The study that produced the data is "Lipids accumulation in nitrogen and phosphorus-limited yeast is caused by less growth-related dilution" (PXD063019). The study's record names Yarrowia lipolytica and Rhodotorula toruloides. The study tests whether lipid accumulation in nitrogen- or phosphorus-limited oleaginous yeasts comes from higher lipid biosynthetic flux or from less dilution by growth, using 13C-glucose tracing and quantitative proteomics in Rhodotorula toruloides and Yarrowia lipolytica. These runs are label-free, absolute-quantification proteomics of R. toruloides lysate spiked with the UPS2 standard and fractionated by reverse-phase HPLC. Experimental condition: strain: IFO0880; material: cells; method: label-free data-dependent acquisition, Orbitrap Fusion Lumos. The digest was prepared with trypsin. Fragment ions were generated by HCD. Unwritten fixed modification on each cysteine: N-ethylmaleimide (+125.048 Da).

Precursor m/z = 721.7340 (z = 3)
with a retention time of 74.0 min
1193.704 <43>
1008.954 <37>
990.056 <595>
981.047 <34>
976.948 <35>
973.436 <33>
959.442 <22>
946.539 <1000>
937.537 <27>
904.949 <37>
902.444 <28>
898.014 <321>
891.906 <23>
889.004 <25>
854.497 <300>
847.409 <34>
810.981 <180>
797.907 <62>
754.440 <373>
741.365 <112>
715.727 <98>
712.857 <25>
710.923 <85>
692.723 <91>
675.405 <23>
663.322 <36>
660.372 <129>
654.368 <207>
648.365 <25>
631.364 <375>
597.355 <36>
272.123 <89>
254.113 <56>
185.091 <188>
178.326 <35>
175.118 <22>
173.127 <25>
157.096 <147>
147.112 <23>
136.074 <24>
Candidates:
- SPSPSSISARPPSPALPFLVR (very high)
Chemical formula: C98H159N27O28
Precursor error: -2.1 ppm
Matched intensity: 84%
Backbone bonds with an ion: 11 of 20
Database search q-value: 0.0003
Stretches of unproven order: P11-V20
Annotation:
157.10 → a2
175.12 → y1
185.09 → b2
254.11 → b3-H2O
272.12 → b3
597.36 → y11++
631.36 → y18+++
660.37 → y19+++
675.41 → y12++
692.72 → y20+++
710.92 → y13++
715.73 → prec-H2O+++
754.44 → y14++
810.98 → y15++
854.50 → y16++
889.00 → y17-H2O++
898.01 → y17++
937.54 → y18-H2O++
946.54 → y18++
981.05 → y19-H2O++
990.06 → y19++
1193.70 → y11